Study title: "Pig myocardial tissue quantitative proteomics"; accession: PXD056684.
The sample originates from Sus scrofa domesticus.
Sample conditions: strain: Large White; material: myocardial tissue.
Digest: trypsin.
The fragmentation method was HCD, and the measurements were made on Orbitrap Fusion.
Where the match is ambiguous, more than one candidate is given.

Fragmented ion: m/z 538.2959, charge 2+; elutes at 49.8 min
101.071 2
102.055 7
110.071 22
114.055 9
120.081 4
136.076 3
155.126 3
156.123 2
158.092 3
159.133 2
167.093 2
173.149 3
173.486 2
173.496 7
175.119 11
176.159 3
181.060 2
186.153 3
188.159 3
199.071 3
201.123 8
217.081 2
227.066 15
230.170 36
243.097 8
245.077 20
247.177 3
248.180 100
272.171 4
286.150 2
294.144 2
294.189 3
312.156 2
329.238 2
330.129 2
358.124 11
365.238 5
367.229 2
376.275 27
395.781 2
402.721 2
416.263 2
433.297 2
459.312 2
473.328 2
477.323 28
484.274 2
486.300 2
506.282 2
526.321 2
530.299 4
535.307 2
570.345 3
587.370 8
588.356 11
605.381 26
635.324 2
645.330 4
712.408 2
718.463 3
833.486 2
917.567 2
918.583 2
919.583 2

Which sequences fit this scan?
(ac)-AEDIQTK(tmt) (almost certain, 99%)

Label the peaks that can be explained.
mz,ion
101.07,imm Q
102.06,imm E
114.06,b1
230.17,tag ion
243.10,b2
330.13,a3
358.12,b3
376.28,y1
459.31,y2-H2O
477.32,y2
587.37,y3-H2O
588.36,y3-NH3
605.38,y3
718.46,y4
833.49,y5

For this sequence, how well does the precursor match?
The deviation from the calculated m/z of 538.2953 is +1.2 ppm.

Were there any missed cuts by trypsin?
It has none.